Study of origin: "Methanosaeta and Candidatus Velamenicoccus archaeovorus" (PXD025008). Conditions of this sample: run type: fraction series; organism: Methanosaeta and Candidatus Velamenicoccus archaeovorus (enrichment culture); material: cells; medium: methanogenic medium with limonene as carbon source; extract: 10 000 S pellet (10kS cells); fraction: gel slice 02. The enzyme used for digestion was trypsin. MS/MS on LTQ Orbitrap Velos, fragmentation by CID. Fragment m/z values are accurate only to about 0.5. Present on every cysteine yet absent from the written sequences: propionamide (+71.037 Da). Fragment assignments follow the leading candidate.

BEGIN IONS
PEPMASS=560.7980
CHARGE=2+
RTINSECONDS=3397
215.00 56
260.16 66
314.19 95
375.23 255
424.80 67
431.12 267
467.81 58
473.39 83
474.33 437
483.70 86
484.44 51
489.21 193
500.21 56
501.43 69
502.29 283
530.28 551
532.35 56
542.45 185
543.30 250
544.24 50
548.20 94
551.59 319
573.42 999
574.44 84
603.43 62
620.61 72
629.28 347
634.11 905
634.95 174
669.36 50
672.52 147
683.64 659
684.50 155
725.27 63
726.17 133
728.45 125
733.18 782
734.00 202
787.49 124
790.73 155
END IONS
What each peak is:
y2	260.16
y3	375.23
b4-H2O	431.12
y8²⁺	467.81
y4	474.33
b5-H2O	530.28
b5	548.20
prec-H2O²⁺	551.59
y5	573.42
y5 iso1	574.44
b6-H2O	629.28
y6	672.52
b7-H2O	728.45
y7	787.49
Best hit: EGFDVVVDLK [99%]
Formula: C51H81N11O17
Intensity explained: 44%
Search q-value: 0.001
Measured neutral mass: 1119.581 Da
Stretches of unproven order: E1-G2, L9-K10